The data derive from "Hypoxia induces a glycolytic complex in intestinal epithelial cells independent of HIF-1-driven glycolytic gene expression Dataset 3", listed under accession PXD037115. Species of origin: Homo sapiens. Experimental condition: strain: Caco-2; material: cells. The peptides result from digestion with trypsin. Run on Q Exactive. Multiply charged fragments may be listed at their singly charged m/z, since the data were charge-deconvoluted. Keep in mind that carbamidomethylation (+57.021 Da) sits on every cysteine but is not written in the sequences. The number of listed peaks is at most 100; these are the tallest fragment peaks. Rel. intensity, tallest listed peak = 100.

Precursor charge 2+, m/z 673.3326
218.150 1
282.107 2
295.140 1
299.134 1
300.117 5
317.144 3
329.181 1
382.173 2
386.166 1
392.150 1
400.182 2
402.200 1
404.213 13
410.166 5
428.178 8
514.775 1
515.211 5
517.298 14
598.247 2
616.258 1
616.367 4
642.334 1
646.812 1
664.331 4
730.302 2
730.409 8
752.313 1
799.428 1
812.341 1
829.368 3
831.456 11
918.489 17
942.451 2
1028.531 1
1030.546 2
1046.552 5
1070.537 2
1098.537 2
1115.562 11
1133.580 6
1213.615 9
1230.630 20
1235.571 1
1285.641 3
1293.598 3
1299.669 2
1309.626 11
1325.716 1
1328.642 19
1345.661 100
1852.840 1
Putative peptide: DPSQSTNVLGEAK - 99%
Modifications: none; Monoisotopic mass: 1344.6521 Da; Mass error: -1.1 ppm; Backbone bonds with an ion: 10 of 12; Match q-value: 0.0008; Taxon: Staphylococcus aureus
Fragment matches: y2 218.150, b3-H2O 282.107, int. QST-H2O 299.134, b3 300.117, int. QST 317.144, y3-H2O 329.181, a4 400.182, int. STNV 402.200, y4 404.213, b4-H2O 410.166, b4 428.178, y10-H2O++ 514.775, b5 515.211, y5 517.298, b6-H2O 598.247, b6 616.258, y6 616.367, parent-H2O++ 664.331, b7 730.302, y7 730.409, b8-NH3 812.341, b8 829.368, y8 831.456, y9 918.489, b9 942.451, y10-H2O 1028.531, y10 1046.552, y11-H2O 1115.562, y11 1133.580, y12-NH3 1213.615, y12 1230.630, parent 1345.661